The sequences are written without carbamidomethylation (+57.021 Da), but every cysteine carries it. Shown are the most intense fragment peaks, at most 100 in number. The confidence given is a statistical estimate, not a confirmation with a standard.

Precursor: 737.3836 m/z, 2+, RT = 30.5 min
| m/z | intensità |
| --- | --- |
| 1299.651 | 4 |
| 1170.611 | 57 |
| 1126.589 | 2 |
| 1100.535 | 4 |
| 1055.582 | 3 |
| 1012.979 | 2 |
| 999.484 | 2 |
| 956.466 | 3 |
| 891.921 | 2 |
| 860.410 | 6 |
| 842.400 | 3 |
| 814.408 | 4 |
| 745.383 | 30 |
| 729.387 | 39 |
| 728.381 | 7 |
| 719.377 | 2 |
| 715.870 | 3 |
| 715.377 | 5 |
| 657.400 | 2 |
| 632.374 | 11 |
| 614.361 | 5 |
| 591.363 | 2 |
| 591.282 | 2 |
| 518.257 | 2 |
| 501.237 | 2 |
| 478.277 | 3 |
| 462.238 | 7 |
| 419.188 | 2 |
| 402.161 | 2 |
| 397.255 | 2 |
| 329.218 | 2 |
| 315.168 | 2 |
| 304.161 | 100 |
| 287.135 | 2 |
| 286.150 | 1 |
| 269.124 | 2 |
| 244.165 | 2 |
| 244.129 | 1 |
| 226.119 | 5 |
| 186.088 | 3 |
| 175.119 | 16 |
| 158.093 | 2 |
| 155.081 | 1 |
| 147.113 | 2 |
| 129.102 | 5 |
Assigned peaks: {"175.119": "y1 +R", "304.161": "y2 +E", "419.188": "y3 +D", "518.257": "y4 +V", "745.383": "y7 +GAV", "860.410": "y8 +D", "244.129": "b3 +ATA", "614.361": "b6 +LTR", "729.387": "b7 +D", "1055.582": "b11", "1170.611": "b12 +D", "1299.651": "b13 +E", "158.093": "y1-NH3", "286.150": "y2-H2O", "287.135": "y2-NH3", "402.161": "y3-NH3", "842.400": "y8-H2O", "999.484": "y9-NH3", "1100.535": "y10-NH3", "155.081": "b2-H2O", "226.119": "b3-H2O", "728.381": "prec-H2O++"}
Top candidate: ATALTRDGAVVDER (prob. 0.99)
PTMs: none
Monoisotopic mass: 1472.7583 Da
Explained intensity: 81%
Bonds covered: 7 of 13
Order not fixed by the main ion series: A1-A3, L4-R6, G8-V10

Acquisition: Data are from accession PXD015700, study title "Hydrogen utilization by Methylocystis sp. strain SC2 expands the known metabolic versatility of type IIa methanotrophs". Organism(s): Methylocystis hydrogenophila. Experimental condition: strain: SC2; material: cells. Protease used: trypsin. Spectra were acquired on Q Exactive.